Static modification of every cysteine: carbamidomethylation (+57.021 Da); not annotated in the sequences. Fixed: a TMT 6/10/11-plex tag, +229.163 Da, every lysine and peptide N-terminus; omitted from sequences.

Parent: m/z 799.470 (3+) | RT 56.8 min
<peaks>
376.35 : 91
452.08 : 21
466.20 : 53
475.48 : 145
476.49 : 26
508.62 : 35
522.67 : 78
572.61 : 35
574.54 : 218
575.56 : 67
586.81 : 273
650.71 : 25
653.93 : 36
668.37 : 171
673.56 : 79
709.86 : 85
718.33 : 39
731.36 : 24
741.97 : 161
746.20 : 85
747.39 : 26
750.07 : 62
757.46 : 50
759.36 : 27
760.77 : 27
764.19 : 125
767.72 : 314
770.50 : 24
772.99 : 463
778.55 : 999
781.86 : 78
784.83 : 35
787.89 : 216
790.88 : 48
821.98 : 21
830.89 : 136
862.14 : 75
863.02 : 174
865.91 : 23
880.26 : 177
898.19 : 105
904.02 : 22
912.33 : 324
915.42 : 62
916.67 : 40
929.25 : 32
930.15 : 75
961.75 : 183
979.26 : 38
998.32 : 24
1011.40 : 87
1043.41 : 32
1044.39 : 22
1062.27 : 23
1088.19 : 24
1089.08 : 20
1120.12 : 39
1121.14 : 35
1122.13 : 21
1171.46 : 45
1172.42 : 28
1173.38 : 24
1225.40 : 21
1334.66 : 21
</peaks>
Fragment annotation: 376.35 is y1 | 475.48 is y2 | 574.54 is y3 | 673.56 is y4 | 586.81 is b6^2+ | 912.33 is b11^2+ | 961.75 is b12^2+ | 1011.40 is b13^2+ | 668.37 is b7^2+ or y9-H2O^2+ | 476.49 is y2 M+1 | 575.56 is y3 M+1
Suggested sequence: KTNQLQYM[Oxidation]QNVVVK (secure)
Mods: oxidation on M8
Molecular formula: C98[13C]12H185N24[15N]3O29S
Calculated monoisotopic mass: 2395.3866 Da
Bond coverage: 5 of 13
Source protein: Bromodomain-containing protein 3 (BRD3, Q15059)
Residues: 35-48
Protein's organism: Homo sapiens
Observed mass: 2395.388 Da
Order taken from the database: K1-Q6, Y7-N10

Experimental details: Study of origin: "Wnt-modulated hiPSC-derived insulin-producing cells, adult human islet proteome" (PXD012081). Sample organism: Homo sapiens. Sample details: run type: fraction series; material: hiPSC-derived pancreatic endocrine cells and adult pancreatic islets (mixed in TMT pool); extract: basic pH reversed-phase peptide fraction. The digesting enzyme was trypsin. Spectra were recorded on Orbitrap Fusion using CID fragmentation. The fragment scans are low resolution (about ±0.5 m/z).